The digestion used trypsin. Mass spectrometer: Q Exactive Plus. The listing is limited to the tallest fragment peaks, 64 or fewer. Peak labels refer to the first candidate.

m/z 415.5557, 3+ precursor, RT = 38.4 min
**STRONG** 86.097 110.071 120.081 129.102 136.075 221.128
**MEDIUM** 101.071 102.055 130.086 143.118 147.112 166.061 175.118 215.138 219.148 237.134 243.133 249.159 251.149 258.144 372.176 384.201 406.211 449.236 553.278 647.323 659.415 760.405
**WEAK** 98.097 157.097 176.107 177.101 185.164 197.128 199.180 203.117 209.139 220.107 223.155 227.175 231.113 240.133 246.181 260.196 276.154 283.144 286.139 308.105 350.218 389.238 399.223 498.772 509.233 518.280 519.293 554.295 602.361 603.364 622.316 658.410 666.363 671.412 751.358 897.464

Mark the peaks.
147.112 is y1 +K; 276.154 is y2 +E; 389.238 is y3 +L; 518.280 is y4 +E; 647.323 is y5 +E; 760.405 is y6 +L; 897.464 is y7 +H; 449.236 is y7²⁺; 498.772 is y8²⁺ +V; 129.102 is y1-H2O; 130.086 is y1-NH3; 258.144 is y2-H2O; 231.113 is b2-H2O; 221.128 is a2; 209.139 is int. VH-CO; 215.138 is int. LE-CO; 223.155 is int. HL-CO; 237.134 is int. VH; 243.133 is int. LE; 251.149 is int. HL; 350.218 is int. VHL; 372.176 is int. LEE; 384.201 is int. FVH; 509.233 is int. HLEE; 86.097 is immonium L/I; 102.055 is immonium E; 110.071 is immonium H; 120.081 is immonium F

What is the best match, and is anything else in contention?
TFVHLEELEK (prob. 0.99)

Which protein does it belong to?
Gamma carbonic anhydrase (PTTT1_LOCUS17455, A0A8J9T3R0), residues 183 to 192.

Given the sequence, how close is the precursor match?
m/z (calc) = 415.5556; error = +0.3 ppm.

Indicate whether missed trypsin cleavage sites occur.
No missed cleavages.

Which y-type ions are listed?
y1, y2, y3, y4, y5, y6, y7 and y8.